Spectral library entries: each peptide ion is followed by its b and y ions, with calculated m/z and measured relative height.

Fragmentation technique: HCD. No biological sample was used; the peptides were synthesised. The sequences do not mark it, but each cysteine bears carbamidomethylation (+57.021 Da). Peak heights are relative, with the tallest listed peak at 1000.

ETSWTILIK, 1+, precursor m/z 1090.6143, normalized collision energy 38
{147.1128, 1000} y1
{231.0975, 511} b2
{260.1969, 784} y2
{318.1296, 684} b3
{373.2809, 627} y3
{486.3650, 350} y4
{504.2089, 197} b4
{605.2566, 454} b5
{718.3406, 189} b6

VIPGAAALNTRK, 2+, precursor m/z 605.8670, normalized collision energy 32
{147.1128, 22} y1
{213.1598, 44} b2
{387.2350, 9} y7(2+)
{404.2616, 8} y3
{422.7536, 24} y8(2+)
{451.2643, 42} y9(2+)
{499.7907, 1000} y10(2+)
{518.3045, 43} y4
{556.3328, 21} y11(2+)
{631.3886, 63} y5
{702.4257, 78} y6
{773.4628, 75} y7
{844.4999, 31} y8
{901.5214, 88} y9
{998.5742, 217} y10

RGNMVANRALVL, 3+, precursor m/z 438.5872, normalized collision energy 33
{132.1019, 952} y1
{230.1103, 28} b4(2+)
{231.1703, 111} y2
{328.1728, 535} b3
{450.2350, 1000} b8(2+)
{459.2133, 607} b4
{485.7536, 747} b9(2+)
{542.2957, 868} b10(2+)
{558.2817, 121} b5
{591.8298, 151} b11(2+)
{629.3188, 84} b6
{685.4355, 112} y6
{743.3617, 72} b7
{756.4727, 530} y7
{855.5411, 44} y8

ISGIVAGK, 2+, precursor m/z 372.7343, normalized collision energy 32
{147.1128, 270} y1
{201.1234, 179} b2
{204.1343, 557} y2
{244.1656, 26} y5(2+)
{258.1448, 587} b3
{275.1714, 1000} y3
{374.2398, 534} y4
{487.3239, 41} y5
{544.3453, 405} y6
{631.3774, 884} y7

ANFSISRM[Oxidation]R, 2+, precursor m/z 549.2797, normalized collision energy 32
{175.1190, 500} y1
{186.0873, 1000} b2
{322.1544, 65} y2
{333.1557, 232} b3
{383.2054, 39} y6(2+)
{420.1878, 151} b4
{456.7396, 122} y7(2+)
{478.2555, 52} y3
{513.7611, 100} y8(2+)
{533.2719, 43} b5
{565.2875, 39} y4
{765.4036, 61} y6
{776.4050, 249} b7
{912.4720, 36} y7
{923.4404, 85} b8

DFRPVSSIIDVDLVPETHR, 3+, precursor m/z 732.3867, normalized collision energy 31
{175.1190, 66} y1
{312.1779, 8} y2
{320.1641, 204} y5(2+)
{369.6983, 24} y6(2+)
{395.1981, 9} b7(2+)
{413.2256, 65} y3
{419.2037, 42} b3
{451.7402, 52} b8(2+)
{508.2822, 47} b9(2+)
{542.2681, 29} y4
{565.7957, 109} b10(2+)
{615.3250, 86} b5
{615.3299, 86} b11(2+)
{639.3209, 1000} y5
{672.8433, 33} b12(2+)
{702.3569, 28} b6
{729.3854, 5} b13(2+)
{738.3893, 202} y6
{789.3890, 113} b7
{851.4734, 110} y7
{902.4730, 314} b8
{966.5003, 204} y8
{1015.5571, 102} b9
{1065.5687, 42} y9
{1130.5841, 191} b10
{1180.5957, 78} y10
{1229.6525, 20} b11
{1293.6797, 6} y11
{1344.6794, 155} b12
{1457.7634, 35} b13
{1556.8319, 8} b14